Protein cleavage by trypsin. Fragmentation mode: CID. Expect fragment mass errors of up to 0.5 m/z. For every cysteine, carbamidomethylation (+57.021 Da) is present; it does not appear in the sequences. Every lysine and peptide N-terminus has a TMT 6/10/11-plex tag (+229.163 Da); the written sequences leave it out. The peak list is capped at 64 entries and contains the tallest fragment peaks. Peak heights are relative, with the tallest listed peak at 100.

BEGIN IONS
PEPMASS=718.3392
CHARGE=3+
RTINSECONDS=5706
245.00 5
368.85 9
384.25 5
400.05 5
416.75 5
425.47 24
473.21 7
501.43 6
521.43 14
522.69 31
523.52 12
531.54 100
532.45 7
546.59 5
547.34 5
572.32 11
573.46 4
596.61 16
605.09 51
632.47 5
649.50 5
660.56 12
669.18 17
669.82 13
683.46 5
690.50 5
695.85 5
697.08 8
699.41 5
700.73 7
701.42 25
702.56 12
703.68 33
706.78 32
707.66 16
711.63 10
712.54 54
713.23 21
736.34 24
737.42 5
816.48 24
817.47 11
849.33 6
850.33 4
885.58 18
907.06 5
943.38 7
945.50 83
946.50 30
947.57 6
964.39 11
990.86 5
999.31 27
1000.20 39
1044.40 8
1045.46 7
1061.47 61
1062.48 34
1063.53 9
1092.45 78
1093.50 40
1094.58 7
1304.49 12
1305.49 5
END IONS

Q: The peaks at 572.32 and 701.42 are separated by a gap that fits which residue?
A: Between the peaks lies a gap of 129.10, matching glutamate (E), for which the residue mass is 129.04.

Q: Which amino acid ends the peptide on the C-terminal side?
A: Histidine, written H.

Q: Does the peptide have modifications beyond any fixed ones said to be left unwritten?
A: The answer is no.

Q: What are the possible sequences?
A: GLTAEDEFPDLSQHNNH
Estimated probability: 99%

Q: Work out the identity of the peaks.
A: y9++ 531.54, b7 945.50, b8 1092.45, y9 1061.47, p-H2O+++ 712.54, y10++ 605.09, b8 13C 1093.50, y9 13C 1062.48, b7 13C 946.50, b16++ 999.31, b5 701.42, b6 816.48, y6 736.34, y7++ 425.47, b14++ 885.58, y11++ 669.18, y4 521.43, y11-H2O++ 660.56, b10 1304.49, b5 13C 702.56, b4 572.32, y8 964.39, b6 13C 817.47, y6++ 368.85, b3 501.43, y7 849.33, y3 384.25, y6 13C 737.42, b10 13C 1305.49, b5-H2O 683.46, b4 13C 573.46

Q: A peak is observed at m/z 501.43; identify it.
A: The annotation at m/z 501.43 is b3, which stands for the first 3 residues (GLT), charge 1+.